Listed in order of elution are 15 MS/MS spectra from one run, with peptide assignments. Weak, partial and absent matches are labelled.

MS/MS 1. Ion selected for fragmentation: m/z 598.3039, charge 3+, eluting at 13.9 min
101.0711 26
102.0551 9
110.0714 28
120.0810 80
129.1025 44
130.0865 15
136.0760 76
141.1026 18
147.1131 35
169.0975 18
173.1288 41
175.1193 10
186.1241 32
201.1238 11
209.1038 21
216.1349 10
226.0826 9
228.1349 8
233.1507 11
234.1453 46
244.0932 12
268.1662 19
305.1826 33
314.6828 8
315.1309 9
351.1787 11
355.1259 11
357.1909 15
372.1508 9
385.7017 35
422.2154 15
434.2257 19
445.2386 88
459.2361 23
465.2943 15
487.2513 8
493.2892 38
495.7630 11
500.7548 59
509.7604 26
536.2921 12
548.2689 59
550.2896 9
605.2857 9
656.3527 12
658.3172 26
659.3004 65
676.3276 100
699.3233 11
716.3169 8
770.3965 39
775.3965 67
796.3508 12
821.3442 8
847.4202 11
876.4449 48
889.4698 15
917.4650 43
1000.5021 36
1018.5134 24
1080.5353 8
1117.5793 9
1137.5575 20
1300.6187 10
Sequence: (+57.02)-VKAHYGGFTVQNEASK
Confidence in the match: 50%
Next best: VK(+57.02)AHYGGFTVQNEASK - 15%; VKAH(+57.02)YGGFTVQNEASK - 10%
Precursor neutral mass: 1791.890 Da
Fragment matches (top candidate): {"676.3276": "y6", "120.0810": "imm(F)", "136.0760": "imm(Y)", "775.3965": "y7", "659.3004": "y6-NH3", "548.2689": "y5", "500.7548": "b9-H2O^2", "876.4449": "y8", "234.1453": "y2", "129.1025": "a1", "917.4650": "b8", "173.1288": "int TV-CO", "770.3965": "b7", "493.2892": "b4", "1000.5021": "b9-H2O", "147.1131": "y1", "385.7017": "b7^2", "305.1826": "y3", "110.0714": "imm(H)", "509.7604": "b9^2", "101.0711": "imm(Q)", "658.3172": "y6-H2O", "1018.5134": "b9", "459.2361": "b8^2", "209.1038": "y4-NH3^2", "1137.5575": "y11", "434.2257": "y4", "268.1662": "b2-NH3", "357.1909": "b6^2", "465.2943": "a4", "130.0865": "y1-NH3", "889.4698": "a8", "244.0932": "int NE", "656.3527": "b5", "201.1238": "int TV", "1300.6187": "y12", "216.1349": "y2-H2O", "226.0826": "int NE-H2O", "372.1508": "int QNE", "550.2896": "b10-H2O^2", "102.0551": "imm(E)", "1117.5793": "b10", "315.1309": "int NEA", "228.1349": "int VQ", "1080.5353": "y10"}

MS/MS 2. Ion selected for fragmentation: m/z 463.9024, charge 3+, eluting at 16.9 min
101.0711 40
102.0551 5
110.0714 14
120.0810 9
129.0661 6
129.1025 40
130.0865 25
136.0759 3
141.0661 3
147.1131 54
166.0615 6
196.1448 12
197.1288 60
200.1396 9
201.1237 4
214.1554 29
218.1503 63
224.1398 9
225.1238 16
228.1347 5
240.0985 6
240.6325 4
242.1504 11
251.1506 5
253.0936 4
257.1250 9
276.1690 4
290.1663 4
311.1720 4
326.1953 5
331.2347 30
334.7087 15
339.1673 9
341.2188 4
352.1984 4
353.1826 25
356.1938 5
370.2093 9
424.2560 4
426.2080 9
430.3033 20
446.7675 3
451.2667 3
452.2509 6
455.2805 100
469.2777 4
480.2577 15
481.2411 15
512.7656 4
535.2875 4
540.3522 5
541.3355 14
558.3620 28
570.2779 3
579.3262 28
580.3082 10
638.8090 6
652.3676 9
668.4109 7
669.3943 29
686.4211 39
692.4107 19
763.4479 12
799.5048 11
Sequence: IHDIRW(+31.99)NFEK
Confidence in the match: 35%
Precursor neutral mass: 1388.685 Da
Fragment matches: {"147.1131": "y1", "129.1025": "y1-H2O", "130.0865": "y1-NH3", "110.0714": "imm(H)", "120.0810": "imm(F)", "426.2080": "y9^3", "638.8090": "y9^2", "102.0551": "imm(E)", "251.1506": "b2", "512.7656": "y7^2", "570.2779": "y8^2"}

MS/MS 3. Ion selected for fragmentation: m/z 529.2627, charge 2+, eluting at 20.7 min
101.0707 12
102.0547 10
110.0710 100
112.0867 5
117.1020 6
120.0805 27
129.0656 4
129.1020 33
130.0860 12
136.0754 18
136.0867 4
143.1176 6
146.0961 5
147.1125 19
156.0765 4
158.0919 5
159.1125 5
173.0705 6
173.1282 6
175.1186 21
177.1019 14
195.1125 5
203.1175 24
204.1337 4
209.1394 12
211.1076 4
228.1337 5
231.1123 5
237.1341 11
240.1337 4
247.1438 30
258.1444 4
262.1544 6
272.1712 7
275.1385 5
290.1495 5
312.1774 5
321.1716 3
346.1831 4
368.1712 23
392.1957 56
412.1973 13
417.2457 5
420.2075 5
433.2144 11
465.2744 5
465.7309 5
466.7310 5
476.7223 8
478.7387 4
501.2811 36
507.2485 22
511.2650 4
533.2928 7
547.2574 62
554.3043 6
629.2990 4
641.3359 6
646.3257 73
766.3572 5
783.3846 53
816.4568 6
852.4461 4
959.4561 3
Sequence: (+26.02)-TFHVNSGNR
Confidence in the match: 75%
Precursor neutral mass: 1056.511 Da
Fragment matches: {"110.0710": "imm(H)", "646.3257": "y6", "547.2574": "y5", "392.1957": "y7^2", "783.3846": "y7", "247.1438": "a2", "120.0805": "imm(F)", "175.1186": "y1", "412.1973": "b3", "209.1394": "int HV-CO", "433.2144": "y4", "237.1341": "int HV", "275.1385": "b2", "112.0867": "imm(R-NH3)", "766.3572": "y7-NH3", "158.0919": "y1-NH3", "465.7309": "y8^2", "629.2990": "y6-NH3", "346.1831": "y3", "511.2650": "b4"}

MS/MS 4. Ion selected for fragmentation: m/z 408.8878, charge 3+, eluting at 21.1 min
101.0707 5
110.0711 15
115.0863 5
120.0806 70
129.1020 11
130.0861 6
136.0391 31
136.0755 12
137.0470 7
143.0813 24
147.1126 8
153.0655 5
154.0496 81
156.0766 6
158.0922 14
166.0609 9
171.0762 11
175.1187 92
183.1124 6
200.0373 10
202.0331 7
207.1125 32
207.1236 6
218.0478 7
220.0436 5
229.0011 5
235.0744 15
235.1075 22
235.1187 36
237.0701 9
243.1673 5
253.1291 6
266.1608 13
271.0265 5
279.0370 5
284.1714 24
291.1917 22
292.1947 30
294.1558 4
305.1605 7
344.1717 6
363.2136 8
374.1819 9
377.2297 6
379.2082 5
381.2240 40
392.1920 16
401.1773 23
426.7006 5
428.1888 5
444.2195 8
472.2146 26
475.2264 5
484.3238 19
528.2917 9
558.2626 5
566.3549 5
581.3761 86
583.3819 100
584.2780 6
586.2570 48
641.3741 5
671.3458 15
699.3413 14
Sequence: (+26.02)-RDTANLFPHK
Confidence in the match: 30%
Precursor neutral mass: 1223.642 Da
Fragment matches: {"120.0806": "imm(F)", "381.2240": "y3", "284.1714": "y2", "110.0711": "imm(H)", "266.1608": "y2-H2O", "129.1020": "y1-H2O", "528.2917": "y4", "363.2136": "y3-H2O", "147.1126": "y1", "130.0861": "y1-NH3", "584.2780": "b5", "641.3741": "y5"}

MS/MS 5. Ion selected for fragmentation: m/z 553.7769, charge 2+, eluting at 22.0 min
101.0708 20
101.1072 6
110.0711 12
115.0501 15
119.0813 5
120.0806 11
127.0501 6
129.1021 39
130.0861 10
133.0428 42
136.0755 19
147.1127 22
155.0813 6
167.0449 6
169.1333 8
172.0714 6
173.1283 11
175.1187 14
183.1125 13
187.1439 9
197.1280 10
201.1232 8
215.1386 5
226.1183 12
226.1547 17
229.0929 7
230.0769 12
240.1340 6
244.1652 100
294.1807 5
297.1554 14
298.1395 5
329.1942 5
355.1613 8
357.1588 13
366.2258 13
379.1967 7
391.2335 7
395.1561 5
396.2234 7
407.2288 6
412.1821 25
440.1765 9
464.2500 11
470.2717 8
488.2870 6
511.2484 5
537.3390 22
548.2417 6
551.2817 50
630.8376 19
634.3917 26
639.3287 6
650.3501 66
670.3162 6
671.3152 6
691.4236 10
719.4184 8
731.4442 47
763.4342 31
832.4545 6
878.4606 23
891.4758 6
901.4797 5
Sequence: GGNN(+0.98)LVSGYPK
Confidence in the match: 85%
Next best: GGN(+0.98)NLVSGYPK - 15%
Theoretical neutral mass: 1105.5404 Da
Precursor neutral mass: 1105.539 Da
Fragment matches (top candidate): {"244.1652": "y2", "650.3501": "y6", "551.2817": "y5", "129.1021": "y1-H2O", "763.4342": "y7", "878.4606": "y8", "147.1127": "y1", "136.0755": "imm(Y)", "226.1547": "y2-H2O", "115.0501": "b2", "464.2500": "y4", "130.0861": "y1-NH3", "440.1765": "b5-NH3", "229.0929": "b3", "407.2288": "y3", "101.1072": "imm(K)"}

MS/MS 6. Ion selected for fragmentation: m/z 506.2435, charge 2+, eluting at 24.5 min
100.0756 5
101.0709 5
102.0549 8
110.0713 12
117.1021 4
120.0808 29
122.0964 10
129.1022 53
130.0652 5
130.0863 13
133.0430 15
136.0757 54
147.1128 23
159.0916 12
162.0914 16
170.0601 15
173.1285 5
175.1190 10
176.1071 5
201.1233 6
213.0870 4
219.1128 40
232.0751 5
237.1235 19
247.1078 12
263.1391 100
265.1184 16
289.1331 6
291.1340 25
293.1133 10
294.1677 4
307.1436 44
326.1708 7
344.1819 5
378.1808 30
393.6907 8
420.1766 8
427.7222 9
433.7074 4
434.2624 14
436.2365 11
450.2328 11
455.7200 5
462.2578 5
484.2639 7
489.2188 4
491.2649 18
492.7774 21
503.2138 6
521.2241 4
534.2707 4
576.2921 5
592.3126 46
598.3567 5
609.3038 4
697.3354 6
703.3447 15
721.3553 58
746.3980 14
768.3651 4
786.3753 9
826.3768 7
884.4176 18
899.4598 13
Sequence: (+26.02)-TYETLAC(+57.02)K
Confidence in the match: 85%
Theoretical neutral mass: 1010.4743 Da
Precursor neutral mass: 1010.472 Da
Fragment matches: {"263.1391": "a2", "721.3553": "y6", "136.0757": "imm(Y)", "129.1022": "y1-H2O", "592.3126": "y5", "307.1436": "y2", "378.1808": "y3", "291.1340": "b2", "147.1128": "y1", "884.4176": "y7", "491.2649": "y4", "265.1184": "int YE-CO", "703.3447": "y6-H2O", "133.0430": "imm(C(cam))", "130.0863": "y1-NH3", "293.1133": "int YE", "102.0549": "imm(E)", "420.1766": "b3", "326.1708": "int ETL-H2O", "289.1331": "y2-H2O", "503.2138": "b4-H2O", "232.0751": "int AC(+57.02)", "344.1819": "int ETL", "100.0756": "a1", "521.2241": "b4", "433.7074": "y7-H2O^2"}

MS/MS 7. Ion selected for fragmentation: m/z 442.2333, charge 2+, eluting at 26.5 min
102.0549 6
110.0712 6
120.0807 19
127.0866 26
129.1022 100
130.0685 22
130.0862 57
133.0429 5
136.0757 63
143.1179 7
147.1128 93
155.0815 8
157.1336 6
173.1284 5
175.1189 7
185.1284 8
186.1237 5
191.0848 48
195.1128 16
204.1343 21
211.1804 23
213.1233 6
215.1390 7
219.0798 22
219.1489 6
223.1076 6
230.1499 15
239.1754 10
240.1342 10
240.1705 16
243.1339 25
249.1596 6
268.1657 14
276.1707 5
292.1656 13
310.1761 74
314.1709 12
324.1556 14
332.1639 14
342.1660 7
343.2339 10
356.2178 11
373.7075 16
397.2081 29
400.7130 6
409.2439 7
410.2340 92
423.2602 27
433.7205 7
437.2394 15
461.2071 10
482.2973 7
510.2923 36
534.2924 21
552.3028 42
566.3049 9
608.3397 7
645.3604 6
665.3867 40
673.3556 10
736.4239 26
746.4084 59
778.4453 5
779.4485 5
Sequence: M(+15.99)ALEIYK
Confidence in the match: 99%
Theoretical neutral mass: 882.4521 Da
Precursor neutral mass: 882.452 Da
Fragment matches: {"129.1022": "y1-H2O", "147.1128": "y1", "410.2340": "prec-CH4SO^2", "310.1761": "y2", "136.0757": "imm(Y)", "130.0862": "y1-NH3", "191.0848": "a2", "552.3028": "y4", "665.3867": "y5", "510.2923": "b5-CH4SO", "397.2081": "b4-CH4SO", "423.2602": "y3", "736.4239": "y6", "243.1339": "int LE", "219.0798": "b2", "534.2924": "y4-H2O", "332.1639": "b3", "268.1657": "b3-CH4SO", "292.1656": "y2-H2O", "314.1709": "int ALE", "356.2178": "int LEI", "461.2071": "b4", "673.3556": "b6-CH4SO", "185.1284": "int AL", "155.0815": "b2-CH4SO", "215.1390": "int LE-CO", "433.7205": "prec-NH3^2", "102.0549": "imm(E)", "157.1336": "int AL-CO"}

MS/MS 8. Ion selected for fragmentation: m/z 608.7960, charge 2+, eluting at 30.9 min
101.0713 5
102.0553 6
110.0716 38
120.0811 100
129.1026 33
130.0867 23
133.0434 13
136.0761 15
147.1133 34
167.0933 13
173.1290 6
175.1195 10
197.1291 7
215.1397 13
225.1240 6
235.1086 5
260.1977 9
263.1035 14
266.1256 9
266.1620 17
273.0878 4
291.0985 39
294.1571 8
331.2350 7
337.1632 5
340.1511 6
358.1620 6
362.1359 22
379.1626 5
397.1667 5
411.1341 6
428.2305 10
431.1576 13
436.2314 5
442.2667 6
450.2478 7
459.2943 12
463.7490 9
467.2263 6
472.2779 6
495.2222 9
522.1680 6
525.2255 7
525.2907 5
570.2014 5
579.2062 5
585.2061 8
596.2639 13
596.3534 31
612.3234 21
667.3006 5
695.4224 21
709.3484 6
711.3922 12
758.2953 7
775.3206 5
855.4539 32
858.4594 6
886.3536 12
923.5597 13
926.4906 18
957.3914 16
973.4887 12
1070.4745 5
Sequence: (+27.99)-DFAC(+57.02)VHQALK
Confidence in the match: 80%
Precursor neutral mass: 1215.577 Da
Fragment matches: {"120.0811": "imm(F)", "291.0985": "b2", "110.0716": "imm(H)", "147.1133": "y1", "129.1026": "y1-H2O", "855.4539": "y7", "596.3534": "y5", "130.0867": "y1-NH3", "362.1359": "b3", "695.4224": "y6", "926.4906": "y8", "957.3914": "b8", "263.1035": "a2", "133.0434": "imm(C(cam))", "459.2943": "y4", "886.3536": "b7", "428.2305": "y7^2", "260.1977": "y2", "266.1256": "int HQ", "463.7490": "y8^2", "758.2953": "b6", "331.2350": "y3", "450.2478": "int HQAL", "525.2255": "int C(+57.02)VHQ", "442.2667": "y4-NH3", "522.1680": "b4", "337.1632": "int HQA", "101.0713": "imm(Q)", "436.2314": "int VHQA", "397.1667": "int C(+57.02)VH", "1070.4745": "b9", "273.0878": "b2-H2O"}

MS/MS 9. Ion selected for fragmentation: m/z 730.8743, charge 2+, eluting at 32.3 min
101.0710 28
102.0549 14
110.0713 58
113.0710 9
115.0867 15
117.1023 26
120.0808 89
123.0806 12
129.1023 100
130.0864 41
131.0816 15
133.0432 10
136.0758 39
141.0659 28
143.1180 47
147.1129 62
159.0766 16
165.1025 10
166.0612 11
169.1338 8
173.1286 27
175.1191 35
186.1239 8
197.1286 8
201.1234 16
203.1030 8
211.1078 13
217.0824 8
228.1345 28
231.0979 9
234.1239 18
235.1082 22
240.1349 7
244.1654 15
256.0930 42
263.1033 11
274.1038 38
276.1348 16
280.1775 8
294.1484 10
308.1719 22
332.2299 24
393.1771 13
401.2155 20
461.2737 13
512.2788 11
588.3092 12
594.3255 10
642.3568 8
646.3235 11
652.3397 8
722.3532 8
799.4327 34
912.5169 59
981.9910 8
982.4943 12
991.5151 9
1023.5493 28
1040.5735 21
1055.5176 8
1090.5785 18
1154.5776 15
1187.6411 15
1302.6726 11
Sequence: GTDFQLN(-17.03)QLEGKK
Confidence in the match: 50%
Next best: GTDFQLNQ(-17.03)LEGKK - 25%
Precursor neutral mass: 1459.734 Da
Fragment matches (top candidate): {"129.1023": "y1-H2O", "120.0808": "imm(F)", "147.1129": "y1", "912.5169": "y8", "256.0930": "b3-H2O", "130.0864": "y1-NH3", "274.1038": "b3", "799.4327": "y7", "1023.5493": "y9-NH3", "141.0659": "b2-H2O", "101.0710": "imm(Q)", "332.2299": "y3", "235.1082": "int DF-CO", "1040.5735": "y9", "276.1348": "int FQ", "159.0766": "b2", "1187.6411": "y10", "131.0816": "a2", "102.0549": "imm(E)", "211.1078": "int LN(-17.03)", "461.2737": "y4", "263.1033": "int DF", "512.2788": "y9-NH3^2", "1302.6726": "y11", "594.3255": "y10^2", "217.0824": "int TD", "722.3532": "prec-NH3^2", "186.1239": "int GK"}

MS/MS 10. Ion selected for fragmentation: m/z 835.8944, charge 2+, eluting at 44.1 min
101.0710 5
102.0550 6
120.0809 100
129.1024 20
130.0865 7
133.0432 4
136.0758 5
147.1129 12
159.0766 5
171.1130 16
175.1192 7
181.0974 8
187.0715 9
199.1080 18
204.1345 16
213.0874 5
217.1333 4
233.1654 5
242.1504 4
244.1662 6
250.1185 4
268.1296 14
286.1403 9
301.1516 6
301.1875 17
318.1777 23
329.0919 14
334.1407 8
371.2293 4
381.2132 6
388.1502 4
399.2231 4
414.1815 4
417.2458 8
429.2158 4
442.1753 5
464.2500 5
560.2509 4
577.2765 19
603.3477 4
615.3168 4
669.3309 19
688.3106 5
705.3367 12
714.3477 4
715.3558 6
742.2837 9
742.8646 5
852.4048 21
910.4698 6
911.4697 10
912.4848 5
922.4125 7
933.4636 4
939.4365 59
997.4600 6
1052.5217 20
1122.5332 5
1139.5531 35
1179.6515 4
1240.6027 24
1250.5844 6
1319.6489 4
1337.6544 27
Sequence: ADFPTSLSFQC(+57.02)VNGK
Confidence in the match: 99%
Theoretical neutral mass: 1669.7770 Da
Precursor neutral mass: 1669.774 Da
Fragment matches: {"120.0809": "imm(F)", "939.4365": "y8", "1139.5531": "y10", "1337.6544": "y12", "1240.6027": "y11", "318.1777": "y3", "852.4048": "y7", "1052.5217": "y9", "129.1024": "y1-H2O", "577.2765": "y5", "669.3309": "y12^2", "199.1080": "int PT", "171.1130": "int PT-CO", "204.1345": "y2", "268.1296": "int PTS-H2O", "147.1129": "y1", "705.3367": "y6", "187.0715": "b2", "286.1403": "int PTS", "417.2458": "y4", "181.0974": "int PT-H2O", "334.1407": "b3", "130.0865": "y1-NH3", "922.4125": "y8-NH3", "301.1516": "y3-NH3", "101.0710": "imm(Q)", "688.3106": "y6-NH3", "159.0766": "a2", "1122.5332": "y10-NH3", "742.8646": "y13^2", "399.2231": "int PTSL", "133.0432": "imm(C(cam))", "560.2509": "y5-NH3", "714.3477": "b7-H2O", "1319.6489": "y12-H2O"}

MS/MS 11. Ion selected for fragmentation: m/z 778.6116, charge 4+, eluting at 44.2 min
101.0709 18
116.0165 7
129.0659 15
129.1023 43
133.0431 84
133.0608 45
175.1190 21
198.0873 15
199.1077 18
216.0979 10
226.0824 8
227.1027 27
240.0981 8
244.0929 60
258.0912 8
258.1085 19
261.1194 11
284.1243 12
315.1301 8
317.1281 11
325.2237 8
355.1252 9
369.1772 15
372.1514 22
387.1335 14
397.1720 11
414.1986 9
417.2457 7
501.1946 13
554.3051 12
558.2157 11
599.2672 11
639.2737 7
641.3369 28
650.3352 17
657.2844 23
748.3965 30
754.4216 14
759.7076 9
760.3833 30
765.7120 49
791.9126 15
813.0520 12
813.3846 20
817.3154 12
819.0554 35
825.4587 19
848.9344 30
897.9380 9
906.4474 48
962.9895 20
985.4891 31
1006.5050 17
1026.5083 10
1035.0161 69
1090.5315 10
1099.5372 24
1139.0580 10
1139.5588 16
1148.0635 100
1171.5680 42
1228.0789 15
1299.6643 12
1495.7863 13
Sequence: N(+0.98)QQEGVC(+57.02)PEGSIDNSPVKWC(+57.02)ALSHLER
Confidence in the match: 80%
Next best: NQ(+0.98)QEGVC(+57.02)PEGSIDNSPVKWC(+57.02)ALSHLER - 20%
Precursor neutral mass: 3110.417 Da
Fragment matches (top candidate): {"1148.0635": "y20^2", "133.0431": "imm(C(cam))", "1035.0161": "y18^2", "244.0929": "b2", "765.7120": "y20^3", "906.4474": "y15^2", "1171.5680": "y9", "819.0554": "y21^3", "985.4891": "y8", "748.3965": "y12^2", "848.9344": "y14^2", "641.3369": "y5", "227.1027": "int PE", "1099.5372": "y19^2", "657.2844": "b6", "372.1514": "b3", "175.1190": "y1", "962.9895": "y16^2", "258.1085": "int QE", "825.4587": "y7", "199.1077": "int PE-CO", "101.0709": "imm(Q)", "1006.5050": "y17^2", "650.3352": "y10^2", "1139.5588": "y20-NH3^2", "791.9126": "y13^2", "1228.0789": "y21^2", "387.1335": "int C(+57.02)PE", "754.4216": "y6", "501.1946": "b4", "1495.7863": "y12", "817.3154": "b7", "1299.6643": "y10", "554.3051": "y4", "284.1243": "int PEG", "558.2157": "b5", "599.2672": "int PEGSID", "317.1281": "int GVC(+57.02)", "1090.5315": "y19-H2O^2", "216.0979": "a2", "1139.0580": "y20-H2O^2", "1026.5083": "y18-NH3^2", "414.1986": "int QEGV", "355.1252": "b3-NH3", "897.9380": "y15-NH3^2", "315.1301": "int QEG", "258.0912": "int C(+57.02)P", "325.2237": "int PVK", "240.0981": "int QE-H2O", "226.0824": "b2-H2O", "417.2457": "y3", "639.2737": "b6-H2O"}

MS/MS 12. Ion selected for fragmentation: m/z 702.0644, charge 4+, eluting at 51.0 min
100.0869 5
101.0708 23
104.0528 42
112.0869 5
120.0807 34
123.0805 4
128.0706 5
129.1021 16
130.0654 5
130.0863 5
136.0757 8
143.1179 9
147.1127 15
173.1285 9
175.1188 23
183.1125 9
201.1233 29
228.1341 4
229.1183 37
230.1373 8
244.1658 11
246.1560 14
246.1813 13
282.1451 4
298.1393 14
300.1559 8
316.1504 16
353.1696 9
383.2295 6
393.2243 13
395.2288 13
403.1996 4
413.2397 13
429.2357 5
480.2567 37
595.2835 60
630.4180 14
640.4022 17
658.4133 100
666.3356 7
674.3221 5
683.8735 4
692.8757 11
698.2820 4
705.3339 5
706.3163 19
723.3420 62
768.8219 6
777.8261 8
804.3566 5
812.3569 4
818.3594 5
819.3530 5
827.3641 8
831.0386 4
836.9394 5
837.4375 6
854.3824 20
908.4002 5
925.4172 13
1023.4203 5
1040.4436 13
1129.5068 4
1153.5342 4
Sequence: IDSLLESDRQQSQVLDAMQDSFAR plus an iron(III) ion in place of three protons (+52.911 Da), site not determined
Confidence in the match: 90%
Precursor neutral mass: 2804.228 Da
Fragment matches: {"723.3420": "y6", "595.2835": "y5", "104.0528": "imm(M)", "229.1183": "b2", "480.2567": "y4", "120.0807": "imm(F)", "201.1233": "a2", "175.1188": "y1", "101.0708": "imm(Q)", "854.3824": "y7", "706.3163": "y6-NH3", "316.1504": "b3", "298.1393": "b3-H2O", "246.1560": "y2", "393.2243": "y3", "1040.4436": "y9", "925.4172": "y8", "353.1696": "y6-H2O^2", "300.1559": "int LDA", "429.2357": "b4", "705.3339": "y6-H2O", "908.4002": "y8-NH3", "112.0869": "imm(R-NH3)", "1023.4203": "y9-NH3", "228.1341": "int QV", "1153.5342": "y10"}

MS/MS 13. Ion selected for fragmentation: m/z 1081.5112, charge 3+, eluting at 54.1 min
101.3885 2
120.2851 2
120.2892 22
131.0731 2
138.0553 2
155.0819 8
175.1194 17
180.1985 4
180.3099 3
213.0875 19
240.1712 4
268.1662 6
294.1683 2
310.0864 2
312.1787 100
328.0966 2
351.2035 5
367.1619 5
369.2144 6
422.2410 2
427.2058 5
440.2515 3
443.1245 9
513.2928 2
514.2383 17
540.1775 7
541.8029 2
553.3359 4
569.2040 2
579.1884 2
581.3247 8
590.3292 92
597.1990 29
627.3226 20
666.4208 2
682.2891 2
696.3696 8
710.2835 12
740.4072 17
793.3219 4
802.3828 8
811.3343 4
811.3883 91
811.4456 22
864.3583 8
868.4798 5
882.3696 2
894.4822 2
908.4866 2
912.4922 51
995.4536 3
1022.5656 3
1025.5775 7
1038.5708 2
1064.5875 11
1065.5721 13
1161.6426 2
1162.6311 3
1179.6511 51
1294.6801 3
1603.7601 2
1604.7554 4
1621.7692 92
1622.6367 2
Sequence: NGTAHGNSTHPM(+15.99)HSRC(+57.02)SPDPGLTALLSDHR selected as M+3
Confidence in the match: 45%
Next best: N(+0.98)GTAHGNSTHPM(+15.99)HSRC(+57.02)SPDPGLTALLSDHR selected as M+2 - 25%
Precursor neutral mass: 3241.512 Da (M+3 peak)
Fragment matches (top candidate): {"312.1787": "y2", "1621.7692": "y15-NH3", "590.3292": "y11^2", "811.3883": "y15-NH3^2", "912.4922": "y8", "1179.6511": "y11", "811.4456": "y7", "627.3226": "y5", "213.0875": "int PD", "514.2383": "y4", "175.1194": "y1", "740.4072": "y6", "1065.5721": "y10-NH3", "1064.5875": "y10-H2O", "696.3696": "y13^2", "581.3247": "y11-H2O^2", "155.0819": "int PG", "1025.5775": "y9", "268.1662": "int PGL", "369.2144": "int PGLT", "367.1619": "int PDPG", "427.2058": "y3", "553.3359": "int PGLTAL", "440.2515": "int PGLTA", "1162.6311": "y11-NH3", "1294.6801": "y12", "1161.6426": "y11-H2O", "894.4822": "y8-H2O", "294.1683": "y2-H2O", "513.2928": "y9^2", "541.8029": "y10^2"}

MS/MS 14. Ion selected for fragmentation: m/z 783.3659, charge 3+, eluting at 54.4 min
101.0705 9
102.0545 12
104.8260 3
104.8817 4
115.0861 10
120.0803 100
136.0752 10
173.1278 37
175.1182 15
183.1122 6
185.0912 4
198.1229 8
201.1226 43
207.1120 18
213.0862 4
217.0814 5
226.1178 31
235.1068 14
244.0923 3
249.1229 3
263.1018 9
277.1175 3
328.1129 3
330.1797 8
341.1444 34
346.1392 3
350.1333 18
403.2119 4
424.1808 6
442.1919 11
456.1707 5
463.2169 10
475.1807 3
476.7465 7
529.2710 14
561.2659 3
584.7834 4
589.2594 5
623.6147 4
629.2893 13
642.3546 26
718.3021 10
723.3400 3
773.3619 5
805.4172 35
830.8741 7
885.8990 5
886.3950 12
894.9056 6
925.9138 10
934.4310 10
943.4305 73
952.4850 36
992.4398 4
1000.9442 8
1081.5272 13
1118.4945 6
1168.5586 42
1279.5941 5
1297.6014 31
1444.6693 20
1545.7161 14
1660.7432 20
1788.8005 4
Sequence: ISFDPQDTFESEFYLD(-18.01)EKR
Confidence in the match: 65%
Next best: ISFDPQDTFESEFYLDE(-18.01)KR - 25%
Precursor neutral mass: 2347.076 Da
Fragment matches (top candidate): {"120.0803": "imm(F)", "943.4305": "y15^2", "201.1226": "b2", "1168.5586": "y9", "173.1278": "a2", "952.4850": "y7", "805.4172": "y6", "341.1444": "int DPQ", "226.1178": "int PQ", "1297.6014": "y10", "642.3546": "y5", "1660.7432": "y13", "1444.6693": "y11", "207.1120": "int SF-CO", "350.1333": "int SFD", "175.1182": "y1", "1545.7161": "y12", "235.1068": "int SF", "529.2710": "y4", "1081.5272": "y8", "102.0545": "imm(E)", "886.3950": "b8-H2O", "442.1919": "int PQDT", "136.0752": "imm(Y)", "934.4310": "y15-H2O^2", "463.2169": "b4", "718.3021": "int PQDTFE", "101.0705": "imm(Q)", "263.1018": "int FD", "1000.9442": "y16^2", "198.1229": "int PQ-CO", "330.1797": "b3-H2O", "830.8741": "y13^2", "476.7465": "y7^2", "183.1122": "b2-H2O", "894.9056": "y14^2", "885.8990": "y14-H2O^2", "1279.5941": "y10-H2O", "456.1707": "int DPQD", "217.0814": "int DT", "589.2594": "int PQDTF", "773.3619": "y12^2", "185.0912": "int DP-CO", "1788.8005": "y14", "403.2119": "y6^2", "584.7834": "y9^2", "213.0862": "int DP", "244.0923": "int QD", "249.1229": "int TF", "277.1175": "int FE"}

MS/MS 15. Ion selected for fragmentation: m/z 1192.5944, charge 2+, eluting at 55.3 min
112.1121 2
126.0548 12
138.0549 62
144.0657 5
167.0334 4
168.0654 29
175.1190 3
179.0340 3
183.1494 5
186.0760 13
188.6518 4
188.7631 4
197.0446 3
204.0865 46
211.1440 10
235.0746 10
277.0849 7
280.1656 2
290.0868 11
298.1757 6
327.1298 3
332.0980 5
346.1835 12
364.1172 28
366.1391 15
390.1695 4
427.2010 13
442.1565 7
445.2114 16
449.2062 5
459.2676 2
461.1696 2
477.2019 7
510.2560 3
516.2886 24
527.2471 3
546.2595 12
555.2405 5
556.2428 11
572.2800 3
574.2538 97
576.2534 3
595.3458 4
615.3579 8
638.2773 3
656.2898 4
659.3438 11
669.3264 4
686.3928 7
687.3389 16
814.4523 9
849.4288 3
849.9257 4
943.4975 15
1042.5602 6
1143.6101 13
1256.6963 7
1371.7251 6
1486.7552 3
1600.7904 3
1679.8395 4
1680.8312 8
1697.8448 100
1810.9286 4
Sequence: (+26.02)-IASM(+15.99)EIPNDDITVEQAVGLGNR
Confidence in the match: 90%
Theoretical neutral mass: 2383.1689 Da
Precursor neutral mass: 2383.174 Da
Fragment matches: {"1697.8448": "y16", "574.2538": "b5", "364.1172": "int SM(+15.99)E", "516.2886": "y5", "687.3389": "b6", "445.2114": "b4", "943.4975": "y9", "1143.6101": "y11", "427.2010": "b4-H2O", "546.2595": "a5", "346.1835": "y3", "659.3438": "a6", "556.2428": "b5-H2O", "235.0746": "int SM(+15.99)", "211.1440": "b2", "814.4523": "y8", "1680.8312": "y16-NH3", "615.3579": "y6", "277.0849": "int M(+15.99)E", "477.2019": "int SM(+15.99)EI", "1256.6963": "y12", "442.1565": "int PNDD", "686.3928": "y7", "1371.7251": "y13", "298.1757": "b3", "1042.5602": "y10", "555.2405": "int PNDDI", "183.1494": "a2", "669.3264": "b6-H2O", "1679.8395": "y16-H2O", "1810.9286": "y17", "390.1695": "int M(+15.99)EI", "849.9257": "y16^2 isotope", "656.2898": "int PNDDIT", "175.1190": "y1", "510.2560": "b5-CH4SO", "1600.7904": "y15", "1486.7552": "y14", "849.4288": "y16^2", "327.1298": "int PND", "280.1656": "b3-H2O", "459.2676": "y4", "112.1121": "a1"}

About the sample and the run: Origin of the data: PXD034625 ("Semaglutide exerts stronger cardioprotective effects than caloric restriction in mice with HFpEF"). Source organism: Mus musculus. Recorded for this sample: material: blood plasma. The enzyme used for digestion was trypsin. Ions fragmented via HCD.